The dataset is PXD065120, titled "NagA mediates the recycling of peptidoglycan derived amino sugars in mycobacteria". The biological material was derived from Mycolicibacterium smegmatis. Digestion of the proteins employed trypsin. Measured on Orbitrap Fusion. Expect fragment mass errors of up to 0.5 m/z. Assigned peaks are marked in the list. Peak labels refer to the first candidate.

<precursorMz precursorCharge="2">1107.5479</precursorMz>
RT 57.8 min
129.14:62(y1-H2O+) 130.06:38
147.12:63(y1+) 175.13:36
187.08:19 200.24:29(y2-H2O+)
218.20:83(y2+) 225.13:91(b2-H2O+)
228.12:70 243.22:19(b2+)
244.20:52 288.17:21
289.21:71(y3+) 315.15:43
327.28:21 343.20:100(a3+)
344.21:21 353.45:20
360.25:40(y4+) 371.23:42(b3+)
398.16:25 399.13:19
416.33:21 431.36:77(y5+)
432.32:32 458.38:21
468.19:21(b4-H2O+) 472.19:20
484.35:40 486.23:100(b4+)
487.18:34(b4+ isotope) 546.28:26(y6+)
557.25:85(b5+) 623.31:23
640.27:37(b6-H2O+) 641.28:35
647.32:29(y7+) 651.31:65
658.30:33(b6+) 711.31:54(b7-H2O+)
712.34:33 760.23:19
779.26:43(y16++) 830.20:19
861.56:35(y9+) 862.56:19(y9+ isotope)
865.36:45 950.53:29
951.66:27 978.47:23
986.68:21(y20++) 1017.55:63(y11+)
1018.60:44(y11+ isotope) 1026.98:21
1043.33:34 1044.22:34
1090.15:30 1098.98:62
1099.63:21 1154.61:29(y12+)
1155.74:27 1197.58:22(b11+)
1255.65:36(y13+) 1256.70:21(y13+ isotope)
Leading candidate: (ac)-TVQDATATETHGVTLTDAAAAK - 99%
Modified residues: acetylation on the N-terminus
Matched intensity: 57%
Backbone bonds with an ion: 16 of 21
Protein: HesB/YadR/YfhF family protein (MSMEG_4272, A0R061)
Species: Mycolicibacterium smegmatis
Order taken from the database: T1-V2, A7-E9, G12-V13, T14-L15